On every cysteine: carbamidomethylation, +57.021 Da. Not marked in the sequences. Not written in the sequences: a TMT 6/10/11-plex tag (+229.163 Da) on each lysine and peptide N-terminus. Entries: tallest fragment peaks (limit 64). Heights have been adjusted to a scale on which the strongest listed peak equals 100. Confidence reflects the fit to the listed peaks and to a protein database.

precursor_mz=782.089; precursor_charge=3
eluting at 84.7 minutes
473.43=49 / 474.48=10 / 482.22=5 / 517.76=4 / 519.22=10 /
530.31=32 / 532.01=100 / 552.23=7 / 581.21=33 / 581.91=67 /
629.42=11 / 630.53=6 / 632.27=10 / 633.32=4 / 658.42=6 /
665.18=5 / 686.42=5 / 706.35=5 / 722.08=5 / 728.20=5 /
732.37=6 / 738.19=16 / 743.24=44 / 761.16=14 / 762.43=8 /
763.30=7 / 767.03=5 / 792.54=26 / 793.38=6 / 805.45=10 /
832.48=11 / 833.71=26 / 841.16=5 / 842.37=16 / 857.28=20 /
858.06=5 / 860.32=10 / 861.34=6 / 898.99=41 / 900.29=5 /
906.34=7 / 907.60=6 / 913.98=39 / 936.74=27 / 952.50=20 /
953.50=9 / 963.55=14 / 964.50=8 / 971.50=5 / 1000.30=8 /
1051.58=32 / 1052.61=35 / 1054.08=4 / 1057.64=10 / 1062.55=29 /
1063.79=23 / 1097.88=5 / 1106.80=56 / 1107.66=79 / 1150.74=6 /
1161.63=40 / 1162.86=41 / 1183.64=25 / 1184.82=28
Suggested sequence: GEELFTGVVPILVELDGDVN (highly likely)
Modified residues: only the fixed ones | Molecular formula: C103[13C]4H171N22[15N]O35 | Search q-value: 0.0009 | Protein: Green fluorescent protein (GFP, P42212) | Species: Aequorea victoria | Observed mass: 2343.245 Da | Cleavage: one end was not made by the enzyme | Stretches of unproven order: G1-L4, P10-I11, D16-V19
Annotated peaks: y5 519.22, y6 632.27, y6 M+1 633.32, b4 658.42, b11^2 686.42, b12^2 743.24, y7 761.16, b13^2 792.54, b5 805.45, y8-H2O 842.37, b14^2 857.28, y8 860.32, y8 M+1 861.34, b6 906.34, b15^2 913.98, b7 963.55, b7 M+1 964.50, b8 1062.55, b19^2 1106.80, b9 1161.63, y11 1183.64

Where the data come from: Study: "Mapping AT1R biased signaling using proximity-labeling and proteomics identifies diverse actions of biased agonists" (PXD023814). The material is from Homo sapiens. Sample details: material: cells (streptavidin-enriched proximity-labeled proteins); genotype: doxycycline-inducible AT1R-APEX overexpression; extract: biotin-streptavidin enrichment; method: TMT multiplexed labeling, Orbitrap. Enzyme used for proteolysis: trypsin. How were the ions fragmented? By CID. MS2 resolution: low (0.5 m/z tolerance).